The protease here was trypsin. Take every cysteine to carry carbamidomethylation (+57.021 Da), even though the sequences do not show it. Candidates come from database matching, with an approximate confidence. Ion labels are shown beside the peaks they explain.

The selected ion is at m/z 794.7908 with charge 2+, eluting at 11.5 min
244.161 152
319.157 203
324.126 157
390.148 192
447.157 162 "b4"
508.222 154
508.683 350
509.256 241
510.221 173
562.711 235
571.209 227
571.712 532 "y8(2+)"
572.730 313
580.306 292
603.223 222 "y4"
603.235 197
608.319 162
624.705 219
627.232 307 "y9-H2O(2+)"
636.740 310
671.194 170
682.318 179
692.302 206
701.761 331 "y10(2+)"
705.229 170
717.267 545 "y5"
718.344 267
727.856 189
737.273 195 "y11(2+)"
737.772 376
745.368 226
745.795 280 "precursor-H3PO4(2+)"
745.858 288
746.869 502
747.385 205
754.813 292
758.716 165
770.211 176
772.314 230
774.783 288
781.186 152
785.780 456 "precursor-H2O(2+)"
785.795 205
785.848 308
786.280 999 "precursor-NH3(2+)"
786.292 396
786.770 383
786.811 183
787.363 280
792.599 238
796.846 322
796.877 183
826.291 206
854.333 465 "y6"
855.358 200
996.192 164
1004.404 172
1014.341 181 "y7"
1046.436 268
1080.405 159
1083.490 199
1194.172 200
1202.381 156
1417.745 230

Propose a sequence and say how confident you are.
DAMEQCHNY[Phospho]NAR
Probability correct: 99%

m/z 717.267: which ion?
For m/z 717.267, the assignment is y5: the last 5 residues (NYNAR), charge 1+.

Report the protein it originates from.
Zinc finger protein ubi-d4 (DPF2, Q92785), residues 19 to 30.